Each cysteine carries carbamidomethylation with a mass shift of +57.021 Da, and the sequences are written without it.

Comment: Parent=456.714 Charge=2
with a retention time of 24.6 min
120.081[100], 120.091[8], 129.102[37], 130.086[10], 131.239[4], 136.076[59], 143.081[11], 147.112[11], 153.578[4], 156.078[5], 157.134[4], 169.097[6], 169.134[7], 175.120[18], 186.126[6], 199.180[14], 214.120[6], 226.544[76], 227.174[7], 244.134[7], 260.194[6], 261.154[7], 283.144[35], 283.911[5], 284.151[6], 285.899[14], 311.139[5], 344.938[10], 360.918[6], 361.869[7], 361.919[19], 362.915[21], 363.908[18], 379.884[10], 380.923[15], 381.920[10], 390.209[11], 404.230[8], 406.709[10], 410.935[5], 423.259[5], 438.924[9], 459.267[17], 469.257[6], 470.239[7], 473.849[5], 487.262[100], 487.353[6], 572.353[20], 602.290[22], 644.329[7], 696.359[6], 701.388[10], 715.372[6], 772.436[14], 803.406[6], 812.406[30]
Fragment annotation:
175.120,y1+
390.209,y4+
487.262,y5+
244.134,y5++
602.290,y6+
311.139,b2+
469.257,y5-H2O+
470.239,y5-NH3+
283.144,a2+
120.081,imm. F
136.076,imm. Y
Sequence: FYDPSAGR
How sure: high
PTMs: none
Order taken from the database: F1-Y2, S5-G7

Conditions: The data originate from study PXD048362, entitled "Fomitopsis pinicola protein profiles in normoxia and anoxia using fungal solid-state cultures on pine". Source organism: Fomitopsis pinicola. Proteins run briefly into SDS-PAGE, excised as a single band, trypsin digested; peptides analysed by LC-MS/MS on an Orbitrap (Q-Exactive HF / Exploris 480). Digestion was done with trypsin. MS used: Orbitrap Exploris 480.